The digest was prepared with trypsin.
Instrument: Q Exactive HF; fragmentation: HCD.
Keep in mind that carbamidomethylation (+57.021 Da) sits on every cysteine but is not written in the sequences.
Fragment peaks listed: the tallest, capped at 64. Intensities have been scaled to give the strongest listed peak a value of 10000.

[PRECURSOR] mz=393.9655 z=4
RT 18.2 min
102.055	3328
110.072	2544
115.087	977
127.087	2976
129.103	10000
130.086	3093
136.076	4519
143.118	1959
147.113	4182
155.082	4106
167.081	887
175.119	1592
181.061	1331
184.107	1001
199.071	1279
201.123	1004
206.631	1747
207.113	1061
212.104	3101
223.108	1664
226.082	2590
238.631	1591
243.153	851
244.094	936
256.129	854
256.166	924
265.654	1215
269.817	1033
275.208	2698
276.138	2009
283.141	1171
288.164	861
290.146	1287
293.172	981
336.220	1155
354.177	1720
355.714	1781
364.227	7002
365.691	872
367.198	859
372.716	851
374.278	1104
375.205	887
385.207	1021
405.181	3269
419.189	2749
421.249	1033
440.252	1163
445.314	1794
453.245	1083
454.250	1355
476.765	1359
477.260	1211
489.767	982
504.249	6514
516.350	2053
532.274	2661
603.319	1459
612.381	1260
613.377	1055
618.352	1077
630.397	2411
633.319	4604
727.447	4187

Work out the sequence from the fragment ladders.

A neutral mass of 1571.833 Da follows from the precursor at m/z 393.9655 with charge 4+.

The y ladder begins at 19.018 (water plus a proton) and is read from the C-terminus:
y1 147.113: +128.095 = K
y2 275.208: +128.095 = K
y3 374.278: +99.070 = V
y4 445.314: +71.036 = A
y5 516.350: +71.036 = A
y6 630.397: +114.047 = N
y7 727.447: +97.050 = P
Difference between MH+ and the last y ion: 845.39 = residues left unassigned

b ions in order from the N-terminus, measured from a proton (1.007):
b2 276.138: +275.131 = perhaps F + Q, or K + M(+15.99) (order unknown)
b3 405.181: +129.043 = E
b4 504.249: +99.068 = V
b5 603.319: +99.070 = V

b 603.319 plus y 727.447 differs from the neutral mass plus two protons by 243.08 = perhaps D + Q, or E + N, or G + W (order unknown)

From these steps alone: <275.131>EVV<243.08>PNAAVKK.

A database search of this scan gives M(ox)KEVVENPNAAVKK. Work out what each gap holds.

275.131 Da is M(ox)K, whose residues add up to 275.130.
243.08 Da is EN, whose residues add up to 243.086.
The peptide's calculated mass is 1571.834 Da.

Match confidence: confident, 99%
Peak identities:
- y1, 147.113
- y2, 275.208
- y3, 374.278
- y4, 445.314
- y5, 516.350
- y6, 630.397
- y7, 727.447
- y7^2+, 364.227
- y7^3+, 243.153
- y8^2+, 421.249
- b2, 276.138
- b3, 405.181
- b4, 504.249
- b5, 603.319
- y1-H2O, 129.103
- y1-NH3, 130.086
- y7-NH3^2+, 355.714
- y9-H2O^2+, 476.765
- y9-NH3^2+, 477.260
- b4-CH4SO, 440.252
- PNA internal, 283.141
- PNAA internal, 354.177
- PNAAV internal, 453.245
- E immonium, 102.055